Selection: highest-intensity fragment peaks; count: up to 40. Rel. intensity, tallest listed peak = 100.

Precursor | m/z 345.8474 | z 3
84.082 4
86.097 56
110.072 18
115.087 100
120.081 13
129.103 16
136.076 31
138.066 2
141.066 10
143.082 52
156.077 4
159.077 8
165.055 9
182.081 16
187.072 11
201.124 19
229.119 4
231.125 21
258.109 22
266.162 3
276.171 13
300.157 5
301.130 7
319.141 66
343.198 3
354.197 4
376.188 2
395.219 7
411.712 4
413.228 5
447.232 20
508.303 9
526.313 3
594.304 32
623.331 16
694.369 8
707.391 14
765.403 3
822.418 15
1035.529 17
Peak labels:
ion	m/z
y1+	182.08
y2+	319.14
y3+	447.23
y4+	594.30
y5+	707.39
y5++	354.20
y6+	822.42
y6++	411.71
b2+	143.08
y2-H2O+	301.13
a2+	115.09
p+	1035.53
internal-AD-CO	159.08
internal-AD	187.07
internal-DI-CO	201.12
internal-DI	229.12
internal-AAD	258.11
internal-KH	266.16
internal-FK	276.17
internal-ADI	300.16
internal-DIF	376.19
internal-FKH	413.23
internal-IFKH	526.31
Imm-K-NH3	84.08
Imm-L/I	86.10
Imm-H	110.07
Imm-F	120.08
Imm-Y	136.08
Putative IDs: {"AAADIFKHY": "near certain"}
Mods: none
Elemental formula: C49H70N12O13
Calculated monoisotopic mass: 1034.5185 Da
Mass error: +1.8 ppm
Bond coverage: 7 of 8
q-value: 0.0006
From protein: Cohesin subunit SA-1 (STAG1, Q8WVM7)
Species: Homo sapiens
Residues the ladder does not order: none

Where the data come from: Taxon: Homo sapiens. These peptides were analyzed without prior protease digestion. Mass spectrometer: orbitrap.